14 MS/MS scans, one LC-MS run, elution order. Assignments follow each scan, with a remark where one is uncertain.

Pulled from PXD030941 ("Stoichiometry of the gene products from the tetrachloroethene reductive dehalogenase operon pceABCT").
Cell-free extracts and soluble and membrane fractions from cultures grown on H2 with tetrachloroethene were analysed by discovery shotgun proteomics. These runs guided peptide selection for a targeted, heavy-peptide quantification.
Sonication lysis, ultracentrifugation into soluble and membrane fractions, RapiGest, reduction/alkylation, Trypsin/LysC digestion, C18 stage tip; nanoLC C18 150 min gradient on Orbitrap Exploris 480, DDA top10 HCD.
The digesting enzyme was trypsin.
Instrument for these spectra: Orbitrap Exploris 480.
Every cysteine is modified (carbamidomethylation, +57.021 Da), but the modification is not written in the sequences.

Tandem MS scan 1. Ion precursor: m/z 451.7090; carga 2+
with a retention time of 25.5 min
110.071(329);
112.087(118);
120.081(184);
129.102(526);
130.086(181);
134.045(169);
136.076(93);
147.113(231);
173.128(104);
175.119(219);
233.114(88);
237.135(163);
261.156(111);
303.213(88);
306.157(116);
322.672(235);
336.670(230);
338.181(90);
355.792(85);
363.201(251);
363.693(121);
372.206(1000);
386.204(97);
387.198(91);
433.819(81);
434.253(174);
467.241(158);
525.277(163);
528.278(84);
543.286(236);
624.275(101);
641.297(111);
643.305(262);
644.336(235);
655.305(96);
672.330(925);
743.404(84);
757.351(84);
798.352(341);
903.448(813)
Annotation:
m/z 147.113: y1
m/z 641.297: y5
m/z 129.102: y1-H2O
m/z 130.086: y1-NH3
m/z 624.275: y5-NH3
m/z 110.071: Imm-H
m/z 120.081: Imm-F
ID: NFNHNEK
Conf.: 60%
Precursor neutral mass: 901.403 Da

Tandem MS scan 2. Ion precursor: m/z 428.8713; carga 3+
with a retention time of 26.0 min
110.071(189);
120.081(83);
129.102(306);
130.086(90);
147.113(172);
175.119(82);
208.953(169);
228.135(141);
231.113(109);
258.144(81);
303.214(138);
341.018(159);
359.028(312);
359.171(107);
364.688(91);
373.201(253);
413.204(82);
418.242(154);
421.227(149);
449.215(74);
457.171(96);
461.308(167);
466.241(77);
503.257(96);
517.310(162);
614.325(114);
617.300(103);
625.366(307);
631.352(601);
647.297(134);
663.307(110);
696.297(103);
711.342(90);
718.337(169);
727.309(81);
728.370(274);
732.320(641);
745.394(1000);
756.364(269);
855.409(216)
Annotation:
m/z 147.113: y1
m/z 303.214: y2
m/z 449.215: b3
m/z 129.102: y1-H2O
m/z 130.086: y1-NH3
m/z 421.227: a3
ID: REYQEEM(ox)RK
Conf.: 55%
Precursor neutral mass: 1283.592 Da

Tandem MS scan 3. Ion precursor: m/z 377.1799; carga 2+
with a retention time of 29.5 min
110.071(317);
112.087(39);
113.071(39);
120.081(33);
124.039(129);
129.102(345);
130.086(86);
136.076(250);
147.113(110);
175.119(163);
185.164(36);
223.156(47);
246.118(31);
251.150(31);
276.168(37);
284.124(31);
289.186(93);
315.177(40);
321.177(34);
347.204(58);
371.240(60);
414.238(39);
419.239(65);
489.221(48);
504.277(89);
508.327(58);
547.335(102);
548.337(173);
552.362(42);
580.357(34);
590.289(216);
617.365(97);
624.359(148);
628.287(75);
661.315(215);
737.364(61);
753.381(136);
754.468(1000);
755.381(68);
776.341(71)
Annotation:
m/z 175.119: y1
m/z 347.204: y3
m/z 590.289: y6
m/z 112.087: Imm-R-NH3
m/z 136.076: Imm-Y
ID: YGADTAR
Conf.: 25%
Precursor neutral mass: 752.345 Da

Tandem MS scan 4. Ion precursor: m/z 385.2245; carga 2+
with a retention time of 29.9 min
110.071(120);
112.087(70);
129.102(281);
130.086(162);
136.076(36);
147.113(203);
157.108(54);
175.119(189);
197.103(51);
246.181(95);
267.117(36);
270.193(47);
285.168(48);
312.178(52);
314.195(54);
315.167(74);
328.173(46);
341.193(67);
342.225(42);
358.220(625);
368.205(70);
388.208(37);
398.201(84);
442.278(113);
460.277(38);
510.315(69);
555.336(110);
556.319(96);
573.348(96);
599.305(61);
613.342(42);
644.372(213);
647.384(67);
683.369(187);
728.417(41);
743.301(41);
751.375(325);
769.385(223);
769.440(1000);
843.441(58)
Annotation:
m/z 175.119: y1
m/z 442.278: y4
m/z 556.319: y5
m/z 328.173: b3
m/z 157.108: y1-H2O
m/z 197.103: b2-NH3
m/z 769.440: precursor
m/z 112.087: Imm-R-NH3
ID: GRNLPGR
Conf.: 60%
Precursor neutral mass: 768.434 Da

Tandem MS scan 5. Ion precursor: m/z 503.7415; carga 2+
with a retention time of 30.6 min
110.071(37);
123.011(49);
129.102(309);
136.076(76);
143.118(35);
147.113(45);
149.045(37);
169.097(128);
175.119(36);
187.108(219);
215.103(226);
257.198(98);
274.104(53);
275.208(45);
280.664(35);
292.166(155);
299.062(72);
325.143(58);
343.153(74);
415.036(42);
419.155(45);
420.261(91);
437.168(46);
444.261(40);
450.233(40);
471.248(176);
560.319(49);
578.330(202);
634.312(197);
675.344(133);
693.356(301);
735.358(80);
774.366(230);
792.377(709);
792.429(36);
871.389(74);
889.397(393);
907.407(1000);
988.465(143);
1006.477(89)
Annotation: nothing assigned
ID: no peptide assigned
Precursor neutral mass: 1005.468 Da

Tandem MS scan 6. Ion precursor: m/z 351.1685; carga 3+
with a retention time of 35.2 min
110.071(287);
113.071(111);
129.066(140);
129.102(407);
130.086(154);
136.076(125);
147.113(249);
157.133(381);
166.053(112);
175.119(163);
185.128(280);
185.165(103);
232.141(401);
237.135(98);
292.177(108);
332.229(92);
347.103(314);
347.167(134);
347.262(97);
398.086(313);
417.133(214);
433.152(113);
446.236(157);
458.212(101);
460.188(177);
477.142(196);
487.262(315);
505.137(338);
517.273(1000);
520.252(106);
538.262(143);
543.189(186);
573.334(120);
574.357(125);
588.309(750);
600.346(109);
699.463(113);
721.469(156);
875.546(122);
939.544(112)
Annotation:
m/z 147.113: y1
m/z 332.229: y3
m/z 574.357: y5
m/z 347.103: b3
m/z 129.102: y1-H2O
m/z 130.086: y1-NH3
ID: ECGMEIGKK
Conf.: 70%
Precursor neutral mass: 1050.484 Da

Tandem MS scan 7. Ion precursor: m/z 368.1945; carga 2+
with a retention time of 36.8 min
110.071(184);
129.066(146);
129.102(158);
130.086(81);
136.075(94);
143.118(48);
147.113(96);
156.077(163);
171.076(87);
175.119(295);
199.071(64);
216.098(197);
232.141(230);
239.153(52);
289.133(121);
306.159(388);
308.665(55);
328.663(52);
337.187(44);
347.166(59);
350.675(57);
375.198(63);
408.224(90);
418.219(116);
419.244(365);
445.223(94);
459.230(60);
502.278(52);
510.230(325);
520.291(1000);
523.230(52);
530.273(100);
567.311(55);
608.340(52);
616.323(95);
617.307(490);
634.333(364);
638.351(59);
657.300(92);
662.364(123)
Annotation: nothing assigned
ID: not identified
Precursor neutral mass: 734.374 Da

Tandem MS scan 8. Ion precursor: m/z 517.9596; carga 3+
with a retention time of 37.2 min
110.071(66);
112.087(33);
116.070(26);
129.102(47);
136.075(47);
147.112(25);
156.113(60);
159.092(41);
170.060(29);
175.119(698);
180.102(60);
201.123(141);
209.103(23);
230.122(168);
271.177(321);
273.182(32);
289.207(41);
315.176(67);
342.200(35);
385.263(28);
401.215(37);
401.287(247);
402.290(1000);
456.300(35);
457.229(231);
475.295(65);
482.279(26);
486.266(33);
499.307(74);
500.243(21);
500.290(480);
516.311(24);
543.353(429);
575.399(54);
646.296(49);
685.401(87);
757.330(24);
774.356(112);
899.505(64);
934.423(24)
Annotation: nothing assigned
ID: none found
Precursor neutral mass: 1550.857 Da

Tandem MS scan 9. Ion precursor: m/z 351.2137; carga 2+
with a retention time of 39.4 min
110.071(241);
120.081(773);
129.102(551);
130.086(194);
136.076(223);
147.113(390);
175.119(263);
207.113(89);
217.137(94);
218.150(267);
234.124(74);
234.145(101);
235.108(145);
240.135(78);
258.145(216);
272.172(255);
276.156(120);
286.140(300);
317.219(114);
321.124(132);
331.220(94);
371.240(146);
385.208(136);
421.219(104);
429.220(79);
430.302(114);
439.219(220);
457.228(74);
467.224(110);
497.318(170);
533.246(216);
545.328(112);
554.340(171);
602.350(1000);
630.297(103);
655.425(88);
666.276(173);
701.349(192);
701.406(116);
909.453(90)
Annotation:
m/z 147.113: y1
m/z 218.150: y2
m/z 317.219: y3
m/z 430.302: y4
m/z 545.328: y5
m/z 602.350: y6
m/z 385.208: b4
m/z 130.086: y1-NH3
m/z 129.102: a2
m/z 286.140: int(GDL)
ID: VGDLVAK
Conf.: 98%
Bond coverage: 6 of 6 | Precursor neutral mass: 700.413 Da

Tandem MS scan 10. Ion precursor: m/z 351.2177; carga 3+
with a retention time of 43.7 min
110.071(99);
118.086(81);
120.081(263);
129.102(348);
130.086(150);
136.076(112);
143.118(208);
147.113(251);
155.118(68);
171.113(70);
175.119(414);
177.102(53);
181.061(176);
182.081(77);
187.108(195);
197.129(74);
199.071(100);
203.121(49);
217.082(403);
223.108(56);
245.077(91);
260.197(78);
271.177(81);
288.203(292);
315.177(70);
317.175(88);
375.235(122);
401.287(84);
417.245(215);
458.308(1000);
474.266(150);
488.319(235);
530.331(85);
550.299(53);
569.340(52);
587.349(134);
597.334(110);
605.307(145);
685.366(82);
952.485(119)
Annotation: nothing assigned
ID: no reliable match
Precursor neutral mass: 1050.631 Da

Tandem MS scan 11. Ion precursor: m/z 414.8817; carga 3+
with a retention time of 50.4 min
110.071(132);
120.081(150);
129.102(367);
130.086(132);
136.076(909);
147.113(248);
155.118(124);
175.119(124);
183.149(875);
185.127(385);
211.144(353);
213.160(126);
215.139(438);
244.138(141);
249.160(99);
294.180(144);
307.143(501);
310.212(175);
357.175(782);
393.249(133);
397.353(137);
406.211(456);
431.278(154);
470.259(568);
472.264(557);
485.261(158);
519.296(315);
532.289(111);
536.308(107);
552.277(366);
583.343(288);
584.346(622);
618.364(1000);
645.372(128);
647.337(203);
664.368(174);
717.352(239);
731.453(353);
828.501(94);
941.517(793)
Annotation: nothing assigned
ID: no confident match
Precursor neutral mass: 1241.623 Da

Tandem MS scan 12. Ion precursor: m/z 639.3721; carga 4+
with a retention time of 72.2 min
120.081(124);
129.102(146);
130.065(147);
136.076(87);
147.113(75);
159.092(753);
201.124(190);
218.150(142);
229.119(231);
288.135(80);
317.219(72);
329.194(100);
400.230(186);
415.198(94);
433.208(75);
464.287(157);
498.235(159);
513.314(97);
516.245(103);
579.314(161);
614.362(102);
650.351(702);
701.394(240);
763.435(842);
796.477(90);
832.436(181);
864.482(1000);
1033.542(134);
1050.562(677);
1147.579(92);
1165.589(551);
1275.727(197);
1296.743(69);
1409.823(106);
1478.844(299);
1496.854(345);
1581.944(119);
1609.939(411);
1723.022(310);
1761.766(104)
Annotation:
m/z 329.194: y3
m/z 400.230: y4
m/z 513.314: y5
m/z 614.362: y6
m/z 701.394: y7
m/z 832.436: y8
m/z 1296.743: b13
m/z 1409.823: b14
m/z 1496.854: b15
m/z 1609.939: b16
m/z 1723.022: b17
m/z 1478.844: b15-H2O
m/z 1581.944: a16
m/z 433.208: int(LMST)
ID: TKVGLLSGGQRQALSLLMSTIAGPR
Conf.: 90%
Bond coverage: 10 of 24 | Precursor neutral mass: 2553.459 Da
Likely also present: IDWTIADFVAK/2 at m/z 639.84, with y1 147.113, y2 218.150, b2 229.119, y3 317.219, b3 415.198, y4 464.287, b4 516.245, y5 579.314, y6 650.351, y7 763.435, y8 864.482, y9 1050.562, y10 1165.589

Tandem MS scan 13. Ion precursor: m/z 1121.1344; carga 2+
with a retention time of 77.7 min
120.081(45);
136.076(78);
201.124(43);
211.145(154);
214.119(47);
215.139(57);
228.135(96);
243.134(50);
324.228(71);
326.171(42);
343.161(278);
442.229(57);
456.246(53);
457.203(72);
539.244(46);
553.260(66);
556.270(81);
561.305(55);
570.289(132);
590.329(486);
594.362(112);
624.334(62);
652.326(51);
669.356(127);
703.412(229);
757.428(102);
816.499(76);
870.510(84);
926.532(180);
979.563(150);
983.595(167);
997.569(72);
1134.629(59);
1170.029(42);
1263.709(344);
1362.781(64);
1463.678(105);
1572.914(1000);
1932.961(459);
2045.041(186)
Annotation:
m/z 590.329: y6
m/z 703.412: y7
m/z 816.499: y8
m/z 979.563: y9
m/z 1263.709: y12
m/z 1362.781: y13
m/z 1572.914: y15
m/z 228.135: b2
m/z 343.161: b3
m/z 456.246: b4
m/z 570.289: b5
m/z 669.356: b6
m/z 201.124: y2-NH3
m/z 553.260: b5-NH3
m/z 652.326: b6-NH3
m/z 211.145: int(PL)
m/z 214.119: int(NV)
m/z 324.228: int(ILP)
m/z 442.229: int(DLNV)
m/z 457.203: int(NDLN)
m/z 594.362: int(PLVGNI)
m/z 120.081: Imm-F
m/z 136.076: Imm-Y
ID: LNDLNVPLVGNIYILPFGAAK
Conf.: 99%
Bond coverage: 11 of 20 | Precursor neutral mass: 2240.254 Da

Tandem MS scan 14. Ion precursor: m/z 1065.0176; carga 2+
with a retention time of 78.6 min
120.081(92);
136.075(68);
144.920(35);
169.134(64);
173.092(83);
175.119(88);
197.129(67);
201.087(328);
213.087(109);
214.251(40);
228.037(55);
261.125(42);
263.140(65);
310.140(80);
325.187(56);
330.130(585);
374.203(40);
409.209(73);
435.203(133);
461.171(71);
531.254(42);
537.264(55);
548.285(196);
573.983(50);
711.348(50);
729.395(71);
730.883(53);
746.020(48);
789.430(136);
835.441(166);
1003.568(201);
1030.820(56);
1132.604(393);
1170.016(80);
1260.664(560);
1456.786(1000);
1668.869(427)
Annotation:
m/z 175.119: y1
m/z 435.203: y3
m/z 548.285: y4
m/z 789.430: y6
m/z 1003.568: y8
m/z 1132.604: y9
m/z 1260.664: y10
m/z 1456.786: y12
m/z 1668.869: y14
m/z 201.087: b2
m/z 330.130: b3
m/z 461.171: b4
m/z 173.092: a2
m/z 169.134: int(PV-CO)
m/z 197.129: int(PV)
m/z 213.087: int(PD)
m/z 310.140: int(PDP)
m/z 325.187: int(PVQ)
m/z 409.209: int(PDPV)
m/z 537.264: int(PDPVQ)
ID: AEEMPDPVQETLQILMER
Conf.: 99%
Bond coverage: 11 of 17 | Precursor neutral mass: 2128.021 Da